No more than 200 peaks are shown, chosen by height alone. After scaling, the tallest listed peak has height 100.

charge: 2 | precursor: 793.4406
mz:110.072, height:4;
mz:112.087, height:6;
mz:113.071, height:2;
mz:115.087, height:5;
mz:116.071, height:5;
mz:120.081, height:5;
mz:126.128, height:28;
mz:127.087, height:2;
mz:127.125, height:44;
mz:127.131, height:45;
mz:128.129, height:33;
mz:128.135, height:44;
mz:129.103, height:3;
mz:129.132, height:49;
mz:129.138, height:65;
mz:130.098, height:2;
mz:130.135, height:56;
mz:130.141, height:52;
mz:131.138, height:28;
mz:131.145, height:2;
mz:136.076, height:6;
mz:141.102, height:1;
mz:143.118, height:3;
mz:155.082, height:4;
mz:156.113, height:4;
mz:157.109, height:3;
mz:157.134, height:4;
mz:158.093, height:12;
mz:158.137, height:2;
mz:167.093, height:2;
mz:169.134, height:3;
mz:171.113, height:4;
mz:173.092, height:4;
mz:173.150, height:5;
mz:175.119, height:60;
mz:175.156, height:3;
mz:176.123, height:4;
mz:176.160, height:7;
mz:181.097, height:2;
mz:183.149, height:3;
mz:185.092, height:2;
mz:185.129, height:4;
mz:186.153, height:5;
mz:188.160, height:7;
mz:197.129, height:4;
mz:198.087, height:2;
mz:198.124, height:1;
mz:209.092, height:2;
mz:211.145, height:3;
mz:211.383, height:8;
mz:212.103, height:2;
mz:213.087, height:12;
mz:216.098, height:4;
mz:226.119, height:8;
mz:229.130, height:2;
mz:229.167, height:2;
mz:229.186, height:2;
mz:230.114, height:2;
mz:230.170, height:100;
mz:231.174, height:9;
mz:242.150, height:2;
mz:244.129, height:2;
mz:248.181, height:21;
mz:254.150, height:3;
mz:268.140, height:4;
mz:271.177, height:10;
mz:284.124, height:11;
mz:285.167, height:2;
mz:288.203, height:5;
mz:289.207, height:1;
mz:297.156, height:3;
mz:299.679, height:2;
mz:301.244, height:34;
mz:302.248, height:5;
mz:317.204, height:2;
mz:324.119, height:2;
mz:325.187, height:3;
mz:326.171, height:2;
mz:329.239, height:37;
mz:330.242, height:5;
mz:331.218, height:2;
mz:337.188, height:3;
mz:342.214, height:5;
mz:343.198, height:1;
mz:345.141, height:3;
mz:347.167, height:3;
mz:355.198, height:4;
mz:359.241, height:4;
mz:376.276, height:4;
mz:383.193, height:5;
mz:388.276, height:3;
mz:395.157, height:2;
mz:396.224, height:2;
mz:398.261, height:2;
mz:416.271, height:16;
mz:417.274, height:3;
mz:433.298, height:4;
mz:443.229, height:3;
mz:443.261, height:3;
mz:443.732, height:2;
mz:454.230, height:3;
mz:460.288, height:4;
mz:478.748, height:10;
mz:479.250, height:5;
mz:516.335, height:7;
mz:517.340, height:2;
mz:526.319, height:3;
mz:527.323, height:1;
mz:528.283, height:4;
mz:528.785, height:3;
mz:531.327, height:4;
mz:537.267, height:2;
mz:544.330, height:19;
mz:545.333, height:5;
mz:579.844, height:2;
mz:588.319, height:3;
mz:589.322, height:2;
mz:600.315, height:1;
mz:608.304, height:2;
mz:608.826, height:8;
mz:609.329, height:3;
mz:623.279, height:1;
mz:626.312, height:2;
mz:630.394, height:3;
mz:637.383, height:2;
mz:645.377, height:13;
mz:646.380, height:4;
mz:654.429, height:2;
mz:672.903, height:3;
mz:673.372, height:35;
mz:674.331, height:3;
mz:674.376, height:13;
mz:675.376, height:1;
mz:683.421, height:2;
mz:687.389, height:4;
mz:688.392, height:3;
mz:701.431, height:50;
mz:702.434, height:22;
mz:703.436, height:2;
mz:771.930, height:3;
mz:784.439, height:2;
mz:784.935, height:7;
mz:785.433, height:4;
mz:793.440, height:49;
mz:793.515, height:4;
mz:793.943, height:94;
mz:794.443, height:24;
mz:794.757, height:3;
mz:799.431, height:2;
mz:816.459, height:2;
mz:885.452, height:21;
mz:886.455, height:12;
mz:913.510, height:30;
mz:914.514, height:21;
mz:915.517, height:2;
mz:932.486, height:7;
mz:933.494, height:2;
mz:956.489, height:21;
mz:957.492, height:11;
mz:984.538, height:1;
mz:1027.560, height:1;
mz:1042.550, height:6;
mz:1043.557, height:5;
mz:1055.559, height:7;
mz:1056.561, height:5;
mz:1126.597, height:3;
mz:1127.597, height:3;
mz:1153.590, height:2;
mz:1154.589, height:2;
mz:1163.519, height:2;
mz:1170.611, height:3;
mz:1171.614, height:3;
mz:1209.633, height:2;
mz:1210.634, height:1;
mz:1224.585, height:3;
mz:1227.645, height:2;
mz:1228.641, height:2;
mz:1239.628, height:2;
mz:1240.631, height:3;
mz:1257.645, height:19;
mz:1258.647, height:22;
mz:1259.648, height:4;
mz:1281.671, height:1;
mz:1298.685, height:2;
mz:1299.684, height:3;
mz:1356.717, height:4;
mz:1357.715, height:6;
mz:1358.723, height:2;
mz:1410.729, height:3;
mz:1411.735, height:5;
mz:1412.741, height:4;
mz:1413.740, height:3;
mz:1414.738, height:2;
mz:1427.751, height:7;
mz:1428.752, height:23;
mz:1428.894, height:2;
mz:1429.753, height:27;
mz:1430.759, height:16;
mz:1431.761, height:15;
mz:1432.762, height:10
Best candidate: [TMT6plex]-VSQEPDAVATAIR, 99%
PTMs: a TMT 6/10/11-plex tag on the N-terminus | Calculated monoisotopic mass: 1584.8674 Da | Precursor error: -0.5 ppm | Bond coverage: 12 of 12 | Measured neutral mass: 1584.867 Da | Residues the ladder does not order: none
Annotation:
112.087: Imm-R-NH3
126.128: reporter ion
127.125: reporter ion
127.131: reporter ion
128.129: reporter ion
128.135: reporter ion
129.132: reporter ion
129.138: reporter ion
130.135: reporter ion
130.141: reporter ion
131.138: reporter ion
131.145: reporter ion
143.118: internal AV-CO
155.082: internal AT-H2O
157.109: y1-H2O+
157.134: internal AI-CO
158.093: y1-NH3+
171.113: internal AV
173.092: internal AT
175.119: y1+
176.123: y1+ M+1
185.092: internal PD-CO
185.129: internal AI
198.087: internal SQ-H2O
213.087: internal PD
216.098: internal SQ
226.119: internal ATA-H2O
230.170: cleaved tag
231.174: cleaved tag M+1
242.150: internal AVA
244.129: internal ATA
271.177: y2-NH3+
284.124: internal PDA
288.203: y2+
289.207: y2+ M+1
301.244: a1+
302.248: a1+ M+1
329.239: b1+
330.242: b1+ M+1
342.214: y3-NH3+
343.198: internal AVAT
345.141: internal SQE
359.241: y3+
383.193: internal PDAV
388.276: a2+
398.261: b2-H2O+
416.271: b2+
417.274: b2+ M+1
443.261: y4-NH3+
454.230: internal PDAVA
460.288: y4+
516.335: a3+
517.340: a3+ M+1
526.319: b3-H2O+
527.323: b3-H2O+ M+1
531.327: y5+
544.330: b3+
545.333: b3+ M+1
630.394: y6+
645.377: a4+
646.380: a4+ M+1
673.372: b4+
674.376: b4+ M+1
675.376: b4+ M+2
683.421: y7-H2O+
701.431: y7+
702.434: y7+ M+1
703.436: y7+ M+2
784.439: parent-H2O++
784.935: parent-NH3++
785.433: parent-NH3++ M+1
793.440: parent++
799.431: y8-NH3+
816.459: y8+
885.452: b6+
886.455: b6+ M+1
913.510: y9+
914.514: y9+ M+1
915.517: y9+ M+2
956.489: b7+
957.492: b7+ M+1
1027.560: a8+
1042.550: y10+
1043.557: y10+ M+1
1055.559: b8+
1056.561: b8+ M+1
1126.597: b9+
1127.597: b9+ M+1
1153.590: y11-NH3+
1154.589: y11-NH3+ M+1
1170.611: y11+
1171.614: y11+ M+1
1209.633: b10-H2O+
1210.634: b10-H2O+ M+1
1227.645: b10+
1228.641: b10+ M+1
1239.628: y12-H2O+
1257.645: y12+
1258.647: y12+ M+1
1259.648: y12+ M+2
1298.685: b11+
1299.684: b11+ M+1

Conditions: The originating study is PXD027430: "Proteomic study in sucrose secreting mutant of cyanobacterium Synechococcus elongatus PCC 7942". Organism(s): Synechococcus elongatus PCC 7942 = FACHB-805. Experimental condition: strain: PCC 7942. Enzyme used for proteolysis: trypsin. Acquired on Q Exactive HF.